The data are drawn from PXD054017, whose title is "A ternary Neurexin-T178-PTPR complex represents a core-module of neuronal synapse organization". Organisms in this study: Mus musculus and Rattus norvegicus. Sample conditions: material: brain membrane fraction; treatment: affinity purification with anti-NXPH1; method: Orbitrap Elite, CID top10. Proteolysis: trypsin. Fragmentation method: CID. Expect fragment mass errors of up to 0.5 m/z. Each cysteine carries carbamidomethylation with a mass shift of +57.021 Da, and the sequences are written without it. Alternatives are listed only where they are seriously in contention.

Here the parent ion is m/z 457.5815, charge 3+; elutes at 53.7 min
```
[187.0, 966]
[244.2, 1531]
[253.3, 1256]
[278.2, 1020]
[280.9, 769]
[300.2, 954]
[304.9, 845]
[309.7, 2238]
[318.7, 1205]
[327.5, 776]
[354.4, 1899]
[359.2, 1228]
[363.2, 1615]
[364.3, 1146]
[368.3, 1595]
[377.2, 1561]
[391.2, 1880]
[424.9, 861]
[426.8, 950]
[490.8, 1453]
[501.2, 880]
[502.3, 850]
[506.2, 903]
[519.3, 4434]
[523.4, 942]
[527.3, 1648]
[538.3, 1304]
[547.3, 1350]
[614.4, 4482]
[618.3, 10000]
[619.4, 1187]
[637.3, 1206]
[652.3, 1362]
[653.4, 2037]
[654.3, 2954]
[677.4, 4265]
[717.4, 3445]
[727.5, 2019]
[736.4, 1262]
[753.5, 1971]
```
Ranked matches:
1. QGHLSMVVQLMK	99%
PTMs: none
Molecular formula: C59H103N17O16S2
Calculated monoisotopic mass: 1369.7210 Da
Precursor mass error: +1.2 ppm
Matched intensity: 58%
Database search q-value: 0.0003
Measured neutral mass: 1369.723 Da
Residues whose order the peaks leave open: Q1-S5, M11-K12
Assignments:
y2: 278.2
y5++: 309.7
b6-H2O++: 318.7
b6++: 327.5
y6++: 359.2
b7-H2O++: 368.3
b7++: 377.2
y3: 391.2
y7++: 424.9
b8++: 426.8
b9++: 490.8
b5-NH3: 506.2
y4: 519.3
b5: 523.4
b10-H2O++: 538.3
b10++: 547.3
y5: 618.3
y5 isotope: 619.4
b6: 654.3
y6: 717.4
b7: 753.5